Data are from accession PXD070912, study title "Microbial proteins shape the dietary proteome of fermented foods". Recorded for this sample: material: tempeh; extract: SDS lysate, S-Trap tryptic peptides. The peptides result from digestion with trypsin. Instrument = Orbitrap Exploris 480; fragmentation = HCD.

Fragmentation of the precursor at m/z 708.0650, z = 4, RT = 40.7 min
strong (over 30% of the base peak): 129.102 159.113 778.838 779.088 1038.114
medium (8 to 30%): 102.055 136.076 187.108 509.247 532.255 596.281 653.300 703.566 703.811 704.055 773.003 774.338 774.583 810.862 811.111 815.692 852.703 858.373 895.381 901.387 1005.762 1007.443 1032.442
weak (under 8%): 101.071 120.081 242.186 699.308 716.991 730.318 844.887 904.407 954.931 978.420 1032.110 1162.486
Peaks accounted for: y5 = 509.247, y6 = 596.281, y7 = 653.300, y10 = 1032.442, y16 2+ = 844.887, y18 2+ = 954.931, y24 3+ = 858.373, b9 = 978.420, b18 2+ = 1007.443, b21 3+ = 774.338, b2-H2O 2+ = 120.081, precursor-H2O 4+ = 703.566, precursor-NH3 4+ = 703.811, immonium Q = 101.071, immonium E = 102.055, immonium Y = 136.076
Sequence: KQEDEFGSGYGGRKEESEYGSGYGGR
Reliability: 90%
Other candidates: -
Modified residues: none | Calculated monoisotopic mass: 2828.2274 Da | Error: +1.2 ppm | Residues the ladder does not order: K1-Q2, E3-S8, G11-E16, S17-E18, G22-R26